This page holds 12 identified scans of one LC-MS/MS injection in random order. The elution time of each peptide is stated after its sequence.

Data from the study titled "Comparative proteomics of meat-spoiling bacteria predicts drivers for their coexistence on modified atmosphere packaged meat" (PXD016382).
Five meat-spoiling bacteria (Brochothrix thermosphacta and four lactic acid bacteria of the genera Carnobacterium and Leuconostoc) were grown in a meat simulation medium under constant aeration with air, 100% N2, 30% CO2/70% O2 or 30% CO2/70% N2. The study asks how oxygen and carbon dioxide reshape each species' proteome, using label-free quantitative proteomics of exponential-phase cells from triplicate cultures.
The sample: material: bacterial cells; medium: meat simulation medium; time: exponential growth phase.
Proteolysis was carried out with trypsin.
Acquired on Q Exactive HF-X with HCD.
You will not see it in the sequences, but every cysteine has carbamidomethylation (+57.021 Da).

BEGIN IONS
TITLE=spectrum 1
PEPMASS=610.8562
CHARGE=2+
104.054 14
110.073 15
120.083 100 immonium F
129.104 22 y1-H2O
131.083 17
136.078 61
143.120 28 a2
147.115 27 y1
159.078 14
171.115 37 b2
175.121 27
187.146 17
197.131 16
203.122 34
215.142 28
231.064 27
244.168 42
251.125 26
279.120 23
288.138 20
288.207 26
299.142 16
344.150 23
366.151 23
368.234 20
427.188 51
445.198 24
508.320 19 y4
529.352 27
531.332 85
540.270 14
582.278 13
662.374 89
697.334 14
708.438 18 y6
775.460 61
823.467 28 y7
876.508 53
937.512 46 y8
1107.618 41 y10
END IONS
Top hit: IGLNDSIFTIK, very high, 99%
Likely co-fragmented peptide: DDLTLMGIVSR, 2+, precursor 610.33. Ions: y1 (175.121); b2 (231.064); b3 (344.150); b4 (445.198); y5 (531.332); y6 (662.374); y7 (775.460); y8 (876.508)
Eluted at 57.4 min

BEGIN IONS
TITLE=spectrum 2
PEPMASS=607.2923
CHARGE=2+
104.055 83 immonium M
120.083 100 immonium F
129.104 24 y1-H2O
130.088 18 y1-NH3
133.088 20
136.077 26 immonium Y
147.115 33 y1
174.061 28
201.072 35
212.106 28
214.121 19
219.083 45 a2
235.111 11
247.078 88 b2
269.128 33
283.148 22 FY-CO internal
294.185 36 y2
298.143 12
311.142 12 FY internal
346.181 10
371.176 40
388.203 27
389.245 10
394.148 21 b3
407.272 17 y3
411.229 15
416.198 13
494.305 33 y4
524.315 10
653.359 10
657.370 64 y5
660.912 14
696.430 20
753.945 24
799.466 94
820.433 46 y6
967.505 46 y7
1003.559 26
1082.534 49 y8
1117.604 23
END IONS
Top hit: MDFYYSLFK, very high, 99%
Eluted at 59.0 min

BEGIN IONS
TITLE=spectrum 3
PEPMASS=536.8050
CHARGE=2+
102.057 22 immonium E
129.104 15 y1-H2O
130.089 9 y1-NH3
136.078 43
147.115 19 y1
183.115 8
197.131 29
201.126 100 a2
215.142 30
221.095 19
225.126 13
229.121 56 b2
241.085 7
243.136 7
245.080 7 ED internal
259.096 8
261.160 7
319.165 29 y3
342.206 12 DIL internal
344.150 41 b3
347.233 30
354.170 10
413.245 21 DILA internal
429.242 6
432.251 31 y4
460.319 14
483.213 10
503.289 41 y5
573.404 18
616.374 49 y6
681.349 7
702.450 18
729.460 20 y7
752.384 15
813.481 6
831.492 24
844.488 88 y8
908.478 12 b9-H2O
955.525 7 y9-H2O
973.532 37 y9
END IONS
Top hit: VEDILALGDK, very high, 99%
Eluted at 49.3 min

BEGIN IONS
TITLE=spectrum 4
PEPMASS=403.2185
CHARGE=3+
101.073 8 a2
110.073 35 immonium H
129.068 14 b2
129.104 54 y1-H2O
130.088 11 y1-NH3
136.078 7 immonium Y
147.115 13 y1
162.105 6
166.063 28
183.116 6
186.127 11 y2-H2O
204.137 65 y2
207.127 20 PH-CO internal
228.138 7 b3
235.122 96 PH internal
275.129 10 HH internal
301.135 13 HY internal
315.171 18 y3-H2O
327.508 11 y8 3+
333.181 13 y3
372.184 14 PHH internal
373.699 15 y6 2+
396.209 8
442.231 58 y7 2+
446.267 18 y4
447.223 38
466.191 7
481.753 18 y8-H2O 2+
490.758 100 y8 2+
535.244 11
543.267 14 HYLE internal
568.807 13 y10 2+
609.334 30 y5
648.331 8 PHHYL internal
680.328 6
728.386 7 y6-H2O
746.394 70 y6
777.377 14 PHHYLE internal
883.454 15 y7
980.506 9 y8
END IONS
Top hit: AGVPHHYLEGK, very high, 99%
Eluted at 26.9 min

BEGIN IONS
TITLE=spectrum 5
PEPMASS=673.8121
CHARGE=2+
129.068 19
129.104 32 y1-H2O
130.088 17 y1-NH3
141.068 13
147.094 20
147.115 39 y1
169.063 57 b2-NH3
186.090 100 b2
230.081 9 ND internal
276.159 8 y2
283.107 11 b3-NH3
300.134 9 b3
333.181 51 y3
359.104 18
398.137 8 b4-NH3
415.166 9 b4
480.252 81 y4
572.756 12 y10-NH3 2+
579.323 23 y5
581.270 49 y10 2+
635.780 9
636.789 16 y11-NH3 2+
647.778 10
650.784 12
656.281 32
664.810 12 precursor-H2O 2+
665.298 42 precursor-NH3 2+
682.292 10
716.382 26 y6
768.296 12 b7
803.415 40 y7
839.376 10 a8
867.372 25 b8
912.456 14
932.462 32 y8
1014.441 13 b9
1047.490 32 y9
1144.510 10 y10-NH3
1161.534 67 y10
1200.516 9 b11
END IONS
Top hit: GQNDESHVFGEK, very high, 99%
Eluted at 29.0 min

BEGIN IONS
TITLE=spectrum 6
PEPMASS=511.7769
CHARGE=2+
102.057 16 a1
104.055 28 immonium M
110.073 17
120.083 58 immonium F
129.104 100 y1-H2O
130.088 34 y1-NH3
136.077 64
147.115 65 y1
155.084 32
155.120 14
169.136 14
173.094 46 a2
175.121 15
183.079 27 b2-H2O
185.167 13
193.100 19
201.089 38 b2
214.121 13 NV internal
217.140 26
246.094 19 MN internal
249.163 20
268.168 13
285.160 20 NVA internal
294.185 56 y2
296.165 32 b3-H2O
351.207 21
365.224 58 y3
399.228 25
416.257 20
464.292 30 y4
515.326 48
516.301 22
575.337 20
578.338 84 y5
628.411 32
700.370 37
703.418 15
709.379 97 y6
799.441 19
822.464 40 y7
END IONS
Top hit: EALMNVAFK, very high, 99%
Eluted at 48.4 min

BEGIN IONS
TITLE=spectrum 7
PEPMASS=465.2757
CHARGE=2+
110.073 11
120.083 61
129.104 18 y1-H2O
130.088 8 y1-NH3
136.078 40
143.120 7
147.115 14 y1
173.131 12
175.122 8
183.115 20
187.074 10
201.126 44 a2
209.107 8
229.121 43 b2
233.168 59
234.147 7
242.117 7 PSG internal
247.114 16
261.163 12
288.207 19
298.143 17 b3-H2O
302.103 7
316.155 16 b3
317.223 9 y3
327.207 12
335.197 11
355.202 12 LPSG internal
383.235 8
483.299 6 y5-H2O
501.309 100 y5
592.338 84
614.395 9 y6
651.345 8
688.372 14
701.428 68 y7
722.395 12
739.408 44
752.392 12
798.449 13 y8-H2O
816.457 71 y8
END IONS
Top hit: IDSLPSGLK, very high, 99%
Eluted at 40.3 min

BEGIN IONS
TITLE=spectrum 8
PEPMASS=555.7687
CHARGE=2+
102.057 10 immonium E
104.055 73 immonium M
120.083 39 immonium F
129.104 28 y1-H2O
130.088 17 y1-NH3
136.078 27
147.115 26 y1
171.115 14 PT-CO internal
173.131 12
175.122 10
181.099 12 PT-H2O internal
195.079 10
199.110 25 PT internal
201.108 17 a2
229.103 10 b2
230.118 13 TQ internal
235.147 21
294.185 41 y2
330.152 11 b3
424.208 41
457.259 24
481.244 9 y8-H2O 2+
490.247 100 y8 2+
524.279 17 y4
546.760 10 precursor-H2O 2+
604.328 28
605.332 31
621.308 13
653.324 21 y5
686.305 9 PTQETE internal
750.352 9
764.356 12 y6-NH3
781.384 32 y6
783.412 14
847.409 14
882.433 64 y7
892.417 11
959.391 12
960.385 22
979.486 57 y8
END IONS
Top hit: MPTQETEFK, very high, 99%
Eluted at 33.7 min

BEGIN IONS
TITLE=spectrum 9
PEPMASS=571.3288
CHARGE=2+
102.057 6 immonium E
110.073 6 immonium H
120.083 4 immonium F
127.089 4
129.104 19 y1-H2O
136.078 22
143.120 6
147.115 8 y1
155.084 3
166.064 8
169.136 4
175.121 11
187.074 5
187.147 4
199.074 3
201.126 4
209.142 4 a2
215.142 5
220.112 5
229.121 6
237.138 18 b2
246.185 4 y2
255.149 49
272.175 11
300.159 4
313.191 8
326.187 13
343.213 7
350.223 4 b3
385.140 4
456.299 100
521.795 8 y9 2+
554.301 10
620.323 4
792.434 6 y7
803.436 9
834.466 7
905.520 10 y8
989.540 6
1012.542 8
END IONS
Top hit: VHLGNFVEVK, very high, 98%
Eluted at 43.0 min

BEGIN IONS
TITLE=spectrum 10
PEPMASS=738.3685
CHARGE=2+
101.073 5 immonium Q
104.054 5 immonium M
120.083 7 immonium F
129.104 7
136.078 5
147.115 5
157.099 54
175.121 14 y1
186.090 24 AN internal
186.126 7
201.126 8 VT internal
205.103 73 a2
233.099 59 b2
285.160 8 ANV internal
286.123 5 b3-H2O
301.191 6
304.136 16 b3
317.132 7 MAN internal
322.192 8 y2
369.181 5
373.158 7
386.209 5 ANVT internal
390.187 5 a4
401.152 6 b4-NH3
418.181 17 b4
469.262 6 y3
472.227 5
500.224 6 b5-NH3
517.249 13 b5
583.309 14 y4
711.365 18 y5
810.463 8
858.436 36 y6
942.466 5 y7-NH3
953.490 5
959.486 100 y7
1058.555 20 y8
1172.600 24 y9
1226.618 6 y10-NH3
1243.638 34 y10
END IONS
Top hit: TMANVTFQNFFR, very high, 99%
Eluted at 57.9 min

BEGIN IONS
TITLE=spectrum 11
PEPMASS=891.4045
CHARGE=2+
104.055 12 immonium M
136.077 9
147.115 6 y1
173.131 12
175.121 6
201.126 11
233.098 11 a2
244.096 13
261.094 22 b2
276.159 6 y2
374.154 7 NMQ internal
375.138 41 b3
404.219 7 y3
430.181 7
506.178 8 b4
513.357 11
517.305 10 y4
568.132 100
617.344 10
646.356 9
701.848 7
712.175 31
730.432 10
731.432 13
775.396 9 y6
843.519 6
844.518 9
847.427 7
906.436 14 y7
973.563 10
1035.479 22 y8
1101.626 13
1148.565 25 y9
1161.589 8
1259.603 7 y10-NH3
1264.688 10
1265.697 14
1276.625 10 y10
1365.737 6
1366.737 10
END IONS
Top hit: MENMQLEMEELQEK, very high, 99%
Eluted at 49.6 min

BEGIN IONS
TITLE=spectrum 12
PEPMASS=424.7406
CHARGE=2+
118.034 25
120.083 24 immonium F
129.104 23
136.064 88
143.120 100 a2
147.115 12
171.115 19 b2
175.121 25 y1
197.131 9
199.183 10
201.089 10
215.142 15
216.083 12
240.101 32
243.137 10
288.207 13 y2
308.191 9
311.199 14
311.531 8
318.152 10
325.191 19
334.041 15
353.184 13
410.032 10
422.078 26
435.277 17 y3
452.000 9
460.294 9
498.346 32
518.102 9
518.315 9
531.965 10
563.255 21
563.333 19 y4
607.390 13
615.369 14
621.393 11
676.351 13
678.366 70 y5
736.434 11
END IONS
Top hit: GIDQFIR, very high, 99%
Eluted at 46.7 min